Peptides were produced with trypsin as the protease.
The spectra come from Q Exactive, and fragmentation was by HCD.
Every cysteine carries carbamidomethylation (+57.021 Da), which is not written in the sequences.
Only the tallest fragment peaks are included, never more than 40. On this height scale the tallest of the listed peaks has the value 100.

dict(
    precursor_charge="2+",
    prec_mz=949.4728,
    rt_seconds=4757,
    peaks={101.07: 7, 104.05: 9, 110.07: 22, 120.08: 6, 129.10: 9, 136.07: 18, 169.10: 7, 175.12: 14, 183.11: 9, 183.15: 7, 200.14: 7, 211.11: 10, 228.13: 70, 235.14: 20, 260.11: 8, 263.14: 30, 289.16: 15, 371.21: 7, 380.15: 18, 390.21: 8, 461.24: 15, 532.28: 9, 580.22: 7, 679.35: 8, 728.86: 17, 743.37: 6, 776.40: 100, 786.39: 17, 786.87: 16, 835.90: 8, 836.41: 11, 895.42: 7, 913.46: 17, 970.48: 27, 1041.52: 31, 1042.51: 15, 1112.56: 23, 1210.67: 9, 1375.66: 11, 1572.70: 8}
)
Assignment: LNVN[+0.9840]GSSLAAGHPFAATGGR
Estimated probability: 0.98
Monoisotopic mass: 1896.9442 Da; Mass error: -6.9 ppm; Bond coverage: 13 of 19; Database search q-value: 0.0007; Order not shown by the fragments: L1-N2, V3-N4, G5-L8
Matched peaks:
110.07: imm H
120.08: imm F
175.12: y1
200.14: a2
211.11: b2-NH3
228.13: b2
289.16: y3
390.21: y4
461.24: y5
532.28: y6
679.35: y7
728.86: y16^2+
776.40: y8
786.39: b8
835.90: y18^2+
836.41: y18^2+ isotope
913.46: y9
970.48: y10
1041.52: y11
1112.56: y12